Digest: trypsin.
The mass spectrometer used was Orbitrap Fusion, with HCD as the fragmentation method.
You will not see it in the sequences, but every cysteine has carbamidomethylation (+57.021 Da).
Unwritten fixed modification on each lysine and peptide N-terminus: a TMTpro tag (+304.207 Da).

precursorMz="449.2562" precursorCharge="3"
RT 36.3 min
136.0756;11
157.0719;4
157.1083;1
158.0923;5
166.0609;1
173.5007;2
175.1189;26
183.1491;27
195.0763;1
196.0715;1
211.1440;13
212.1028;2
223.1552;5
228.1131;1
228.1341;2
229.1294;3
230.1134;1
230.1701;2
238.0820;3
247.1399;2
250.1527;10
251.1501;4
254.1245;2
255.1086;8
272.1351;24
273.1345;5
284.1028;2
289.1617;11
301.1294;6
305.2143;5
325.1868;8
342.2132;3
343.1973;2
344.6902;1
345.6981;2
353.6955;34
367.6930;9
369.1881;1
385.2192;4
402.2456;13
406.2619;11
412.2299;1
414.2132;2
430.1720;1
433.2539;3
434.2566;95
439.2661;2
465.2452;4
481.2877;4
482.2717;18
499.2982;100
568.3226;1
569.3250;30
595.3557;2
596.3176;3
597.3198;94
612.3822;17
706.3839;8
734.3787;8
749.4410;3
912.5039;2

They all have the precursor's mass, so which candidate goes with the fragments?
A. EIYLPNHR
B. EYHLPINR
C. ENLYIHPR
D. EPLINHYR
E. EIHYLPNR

Selected: B, EYHLPINR.

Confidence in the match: 0.99
Peak identities: y1 (175.1189), y2 (289.1617), y3 (402.2456), y4 (499.2982), y4++ (250.1527), y5 (612.3822), y6 (749.4410), y7 (912.5039), b1 (434.2566), b2 (597.3198), b3 (734.3787), b3++ (367.6930), y1-H2O (157.1083), y1-NH3 (158.0923), y2-NH3 (272.1351), y3-NH3 (385.2192), y4-H2O (481.2877), y4-NH3 (482.2717), y5-NH3 (595.3557), a1 (406.2619), a2 (569.3250), a3 (706.3839), internal LP-CO (183.1491), internal LP (211.1440), internal HL-CO (223.1552), internal IN (228.1341), internal HL (251.1501), internal YH-CO (273.1345), internal YH (301.1294), internal PIN (325.1868), internal YHL (414.2132), immonium Y (136.0756), tag ion (305.2143)